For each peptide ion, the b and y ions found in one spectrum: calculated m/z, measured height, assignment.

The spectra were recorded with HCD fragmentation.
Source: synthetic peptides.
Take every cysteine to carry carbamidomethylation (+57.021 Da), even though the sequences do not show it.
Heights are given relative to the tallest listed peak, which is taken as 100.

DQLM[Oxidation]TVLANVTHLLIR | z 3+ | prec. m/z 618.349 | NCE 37
(175.119 31) "y1+"
(244.093 100) "b2+"
(288.203 10) "y2+"
(326.219 11) "y5++"
(357.177 17) "b3+"
(376.742 9) "y6++"
(401.287 21) "y3+"
(426.277 5) "y7++"
(483.298 11) "y8++"
(504.212 3) "b4+"
(514.371 29) "y4+"
(518.817 21) "y9++"
(575.359 22) "y10++"
(605.260 1) "b5+"
(624.893 8) "y11++"
(651.430 38) "y5+"
(675.417 7) "y12++"
(748.935 2) "y13++"
(752.478 63) "y6+"
(851.546 21) "y7+"
(965.589 41) "y8+"
(1036.626 53) "y9+"
(1149.710 41) "y10+"
(1248.779 8) "y11+"
(1349.826 7) "y12+"

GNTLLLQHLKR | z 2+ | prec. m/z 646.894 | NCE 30
(172.072 16) "b2+"
(175.119 43) "y1+"
(273.119 54) "b3+"
(303.214 16) "y2+"
(386.203 27) "b4+"
(397.753 9) "y6++"
(416.298 13) "y3+"
(454.295 15) "y7++"
(499.287 12) "b5+"
(510.837 20) "y8++"
(553.357 38) "y4+"
(561.361 23) "y9++"
(612.372 3) "b6+"
(618.383 6) "y10++"
(681.415 57) "y5+"
(794.500 100) "y6+"
(877.489 3) "b8+"
(907.584 91) "y7+"
(990.573 7) "b9+"
(1020.668 22) "y8+"
(1118.668 5) "b10+"
(1121.715 9) "y9+"

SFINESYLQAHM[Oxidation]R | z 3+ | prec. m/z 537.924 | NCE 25
(235.108 28) "b2+"
(322.154 2) "y2+"
(348.192 4) "b3+"
(459.213 5) "y3+"
(467.732 2) "y7++"
(511.248 11) "y8++"
(530.250 2) "y4+"
(575.769 14) "y9++"
(632.791 69) "y10++"
(658.309 5) "y5+"
(689.333 100) "y11++"
(762.867 2) "y12++"
(771.393 4) "y6+"